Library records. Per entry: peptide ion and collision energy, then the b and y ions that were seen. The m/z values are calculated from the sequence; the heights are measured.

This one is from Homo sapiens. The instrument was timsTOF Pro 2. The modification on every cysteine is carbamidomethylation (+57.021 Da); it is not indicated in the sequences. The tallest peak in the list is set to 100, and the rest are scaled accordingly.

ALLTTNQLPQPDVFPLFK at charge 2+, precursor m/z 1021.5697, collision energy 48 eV
294.181 51 (y2)
298.213 49 (b3)
407.265 28 (y3)
500.308 33 (b5)
504.318 36 (y4)
614.351 27 (b6)
651.386 43 (y5)
742.409 55 (b7)
750.455 26 (y6)
855.493 100 (b8)
952.546 24 (b9)
962.535 35 (y8)
1080.605 30 (b10)
1090.593 12 (y9)
1177.658 29 (b11)
1187.646 96 (y10)
1300.730 15 (y11)
1391.753 23 (b13)
1428.789 38 (y12)
1538.821 23 (b14)

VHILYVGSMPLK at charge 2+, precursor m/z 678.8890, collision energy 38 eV
237.135 91 (b2)
350.219 60 (b3)
357.250 53 (y3)
463.303 49 (b4)
488.290 64 (y4)
575.322 24 (y5)
626.366 30 (b5)
632.344 49 (y6)
725.434 62 (b6)
731.412 100 (y7)
782.456 42 (b7)
869.488 76 (b8)
894.475 48 (y8)
1000.528 26 (b9)
1007.559 54 (y9)
1120.643 71 (y10)

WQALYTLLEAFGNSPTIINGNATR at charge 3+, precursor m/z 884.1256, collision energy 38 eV
315.145 22 (b2)
347.204 64 (y3)
386.182 100 (b3)
499.266 25 (b4)
518.268 33 (y5)
528.793 84 (y10++)
572.309 34 (y11++)
629.331 83 (y12++)
632.311 38 (y6)
662.330 85 (b5)
731.376 60 (y14++)
745.395 97 (y7)
763.377 15 (b6)
766.894 44 (y15++)
831.416 56 (y16++)
858.479 51 (y8)
876.461 44 (b7)
944.500 35 (y18++)
959.527 40 (y9)
989.545 32 (b8)
1056.580 70 (y10)
1076.555 46 (y20++)
1118.588 63 (b9)
1133.097 19 (y21++)
1143.612 51 (y11)
1189.625 73 (b10)
1314.676 39 (y13)
1336.694 46 (b11)
1393.715 24 (b12)
1594.790 64 (b14)
1661.824 16 (y16)

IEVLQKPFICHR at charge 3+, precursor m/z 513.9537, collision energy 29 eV
312.178 47 (y2)
342.202 10 (b3)
415.211 59 (y6++)
455.286 34 (b4)
472.209 62 (y3)
543.287 100 (y8++)
585.293 30 (y4)
599.829 45 (y9++)
649.364 70 (y10++)
713.885 47 (y11++)
732.361 41 (y5)
829.414 82 (y6)
957.509 17 (y7)
1085.567 29 (y8)

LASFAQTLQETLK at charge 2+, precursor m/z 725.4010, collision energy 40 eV
260.197 42 (y2)
272.160 33 (b3)
361.245 50 (y3)
419.229 22 (b4)
490.266 67 (b5)
490.287 49 (y4)
618.325 18 (b6)
618.346 75 (y5)
719.372 34 (b7)
731.430 46 (y6)
832.456 24 (b8)
832.477 100 (y7)
960.515 31 (b9)
960.536 65 (y8)
1031.573 62 (y9)
1089.557 27 (b10)
1178.642 22 (y10)
1265.674 34 (y11)
1336.711 15 (y12)

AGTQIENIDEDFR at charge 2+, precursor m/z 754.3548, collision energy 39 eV
230.114 40 (b3)
358.172 57 (b4)
437.214 45 (y3)
471.256 23 (b5)
566.257 30 (y4)
600.299 39 (b6)
681.284 45 (y5)
714.342 47 (b7)
794.368 45 (y6)
827.426 24 (b8)
908.411 49 (y7)
1037.453 30 (y8)
1150.537 100 (y9)
1278.596 22 (y10)

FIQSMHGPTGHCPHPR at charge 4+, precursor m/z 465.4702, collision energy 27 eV
402.190 5 (y6++)
506.283 100 (y4)
558.262 50 (y10++)
597.280 17 (b11++)
626.791 51 (y11++)
666.314 36 (y5)
735.828 43 (y13++)

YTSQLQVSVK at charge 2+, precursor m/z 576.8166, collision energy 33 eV
333.213 56 (y3)
432.282 50 (y4)
560.340 22 (y5)
673.424 32 (y6)
721.352 18 (b6)
801.483 60 (y7)
888.515 100 (y8)

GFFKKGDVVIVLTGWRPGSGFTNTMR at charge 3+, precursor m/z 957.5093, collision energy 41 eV
480.261 100 (b4)
608.355 25 (b5)
780.404 55 (b7)
784.375 88 (y14++)
970.441 42 (y9)
996.528 85 (y18++)
1067.494 36 (y10)
1091.625 67 (b10)
1103.576 88 (y20++)
1132.086 63 (y21++)
1196.134 45 (y22++)

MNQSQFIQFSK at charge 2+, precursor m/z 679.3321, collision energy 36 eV
374.149 80 (b3)
381.213 62 (y3)
509.272 100 (y4)
589.240 11 (b5)
622.356 70 (y5)
736.308 45 (b6)
769.424 82 (y6)
897.483 83 (y7)
984.515 76 (y8)
1112.573 73 (y9)
1211.551 43 (b10)